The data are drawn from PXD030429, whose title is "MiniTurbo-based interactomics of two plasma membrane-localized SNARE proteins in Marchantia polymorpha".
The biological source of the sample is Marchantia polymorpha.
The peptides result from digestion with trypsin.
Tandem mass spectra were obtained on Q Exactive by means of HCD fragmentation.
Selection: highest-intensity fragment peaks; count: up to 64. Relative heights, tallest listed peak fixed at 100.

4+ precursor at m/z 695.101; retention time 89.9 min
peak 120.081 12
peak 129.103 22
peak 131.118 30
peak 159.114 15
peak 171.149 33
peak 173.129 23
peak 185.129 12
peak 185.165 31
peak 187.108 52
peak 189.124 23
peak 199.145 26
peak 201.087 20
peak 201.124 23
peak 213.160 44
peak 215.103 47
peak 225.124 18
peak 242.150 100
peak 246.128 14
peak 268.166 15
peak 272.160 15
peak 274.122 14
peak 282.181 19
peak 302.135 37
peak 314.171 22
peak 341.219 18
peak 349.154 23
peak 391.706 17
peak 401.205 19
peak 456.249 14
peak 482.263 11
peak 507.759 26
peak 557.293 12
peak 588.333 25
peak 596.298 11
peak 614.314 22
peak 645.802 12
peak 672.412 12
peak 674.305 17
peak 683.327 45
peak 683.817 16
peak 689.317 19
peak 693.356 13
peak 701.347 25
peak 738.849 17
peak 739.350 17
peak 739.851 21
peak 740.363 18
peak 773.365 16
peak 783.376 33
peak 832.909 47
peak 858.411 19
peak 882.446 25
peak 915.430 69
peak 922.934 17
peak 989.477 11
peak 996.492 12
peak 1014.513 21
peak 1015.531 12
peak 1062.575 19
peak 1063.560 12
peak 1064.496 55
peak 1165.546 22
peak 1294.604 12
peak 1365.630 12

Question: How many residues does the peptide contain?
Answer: 27 residues.

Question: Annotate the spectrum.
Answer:
| m/z | ion |
|---|---|
| 189.12 | y2 |
| 349.15 | y3 |
| 773.37 | y7 |
| 1064.50 | y10 |
| 1165.55 | y11 |
| 1294.60 | y12 |
| 1365.63 | y13 |
| 739.85 | y14++ |
| 783.38 | y15++ |
| 832.91 | y16++ |
| 882.45 | y17++ |
| 242.15 | b2 |
| 341.22 | b3 |
| 456.25 | b4 |
| 614.31 | b6 |
| 701.35 | b7 |
| 1014.51 | b10 |
| 674.31 | y13-H2O++ |
| 225.12 | b2-NH3 |
| 596.30 | b6-H2O |
| 996.49 | b10-H2O |
| 159.11 | int(SV-CO) |
| 171.15 | int(VV-CO) |
| 173.13 | int(SL-CO) |
| 185.13 | int(LA) |
| 187.11 | int(SV) |
| 199.15 | int(VV) |
| 201.09 | int(AE) |
| 201.12 | int(SL) |
| 215.10 | int(VD) |
| 246.13 | int(LC[Carbamidomethyl]-CO) |
| 272.16 | int(SLA) |
| 274.12 | int(LC[Carbamidomethyl]) |
| 302.14 | int(VDS) |
| 314.17 | int(VDV) |
| 401.21 | int(SVDV) |

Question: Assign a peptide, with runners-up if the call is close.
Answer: LQVDSASVDVVVSLAETPGHHSSLC[Carbamidomethyl]LG [almost certain]

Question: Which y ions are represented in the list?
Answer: y2, y3, y7, y10, y11, y12, y13, y14, y15, y16 and y17.